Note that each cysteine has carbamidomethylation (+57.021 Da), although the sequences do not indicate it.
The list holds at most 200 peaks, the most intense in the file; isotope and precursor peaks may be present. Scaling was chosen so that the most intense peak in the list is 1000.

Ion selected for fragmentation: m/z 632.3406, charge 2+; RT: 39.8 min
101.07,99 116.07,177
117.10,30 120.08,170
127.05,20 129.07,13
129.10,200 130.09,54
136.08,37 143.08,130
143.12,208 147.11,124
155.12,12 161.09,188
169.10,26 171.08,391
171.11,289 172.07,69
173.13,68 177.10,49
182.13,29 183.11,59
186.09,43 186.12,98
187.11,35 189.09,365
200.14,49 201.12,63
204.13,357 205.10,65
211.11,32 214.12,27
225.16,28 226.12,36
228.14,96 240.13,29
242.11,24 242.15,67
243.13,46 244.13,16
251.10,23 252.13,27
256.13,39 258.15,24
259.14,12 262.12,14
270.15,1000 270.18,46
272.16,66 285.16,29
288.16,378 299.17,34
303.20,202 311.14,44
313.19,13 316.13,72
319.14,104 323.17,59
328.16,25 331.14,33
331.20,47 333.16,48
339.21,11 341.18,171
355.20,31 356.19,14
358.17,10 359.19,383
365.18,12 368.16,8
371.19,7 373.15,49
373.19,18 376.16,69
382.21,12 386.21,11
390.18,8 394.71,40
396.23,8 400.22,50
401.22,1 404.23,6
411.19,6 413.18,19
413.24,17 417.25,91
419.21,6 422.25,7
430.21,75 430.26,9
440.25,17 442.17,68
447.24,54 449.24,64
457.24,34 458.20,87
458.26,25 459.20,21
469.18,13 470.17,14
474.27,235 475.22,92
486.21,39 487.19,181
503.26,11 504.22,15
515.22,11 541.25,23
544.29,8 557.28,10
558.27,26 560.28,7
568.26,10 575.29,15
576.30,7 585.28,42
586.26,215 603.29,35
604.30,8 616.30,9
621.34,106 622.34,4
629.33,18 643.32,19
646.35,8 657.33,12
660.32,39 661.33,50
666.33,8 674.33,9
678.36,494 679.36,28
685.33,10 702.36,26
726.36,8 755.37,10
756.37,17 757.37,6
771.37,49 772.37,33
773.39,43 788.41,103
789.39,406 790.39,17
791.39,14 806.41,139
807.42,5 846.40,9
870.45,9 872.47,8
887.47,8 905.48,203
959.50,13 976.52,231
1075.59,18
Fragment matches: b(3)-H2O at 270.15 | y(7) at 678.36 | y(8)-NH3 at 789.39 | b(2)-H2O at 171.08 | b(4) at 359.19 | b(3) at 288.16 | b(2) at 189.09 | y(2) at 204.13 | internal VA at 171.11 | y(5) at 474.27 | y(10) at 976.52 | internal VA-CO at 143.12 | y(9) at 905.48 | y(3) at 303.20 | y(1)-H2O at 129.10 | a(2) at 161.09 | b(4)-H2O at 341.18 | imm. F at 120.08 | y(8) at 806.41 | y(1) at 147.11 | y(6) at 621.34 | internal FGN at 319.14 | imm. Q at 101.07 | y(2)-H2O at 186.12 | internal VQ at 228.14 | y(4) at 417.25 | internal GN at 172.07 | internal GFGN at 376.16 | internal TV-CO at 173.13 | internal TVA at 272.16 | internal GF at 205.10 | internal TV at 201.12 | internal TV-H2O at 183.11 | y(1)-NH3 at 130.09 | y(7)-NH3 at 661.33 | y(4)-NH3 at 400.22 | internal GF-CO at 177.10 | internal VQ-CO at 200.14 | internal QGF at 333.16 | a(4) at 331.20 | b(8)-NH3 at 773.39 | internal QG at 186.09 | y(2)-NH3 at 187.11 | internal AVQ at 299.17 | y(5)-NH3 at 457.24 | internal VQG at 285.16 | y(7)+i at 679.36 | internal NV at 214.12 | b(5) at 458.26 | internal GNVG at 328.16 | y(11) at 1075.59 | b(5)-H2O at 440.25 | y(8)-NH3+i at 790.39 | internal AVQG at 356.19 | internal GFG at 262.12 | y(10)-NH3 at 959.50 | a(5) at 430.26 | internal QGFG at 390.18 | y(6)-NH3 at 604.30 | y(8)+i at 807.42 | y(6)+i at 622.34
Top hit: STVAVQGFGNVGK
Estimated probability: 99%
Formula: C55H90N16O18
Monoisotopic mass: 1262.6619 Da
Error: +3.8 ppm
Matched intensity: 73%
Bonds covered: 11 of 12
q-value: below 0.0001
Source protein: Glutamate dehydrogenase (gluD, A0A0B7GUB4)
Residues whose order the peaks leave open: S1-T2

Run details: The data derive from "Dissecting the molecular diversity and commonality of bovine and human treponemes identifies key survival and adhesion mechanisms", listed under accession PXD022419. Sample details: material: cell pellet. For digestion, trypsin was used. Tandem mass spectra were obtained on Q Exactive.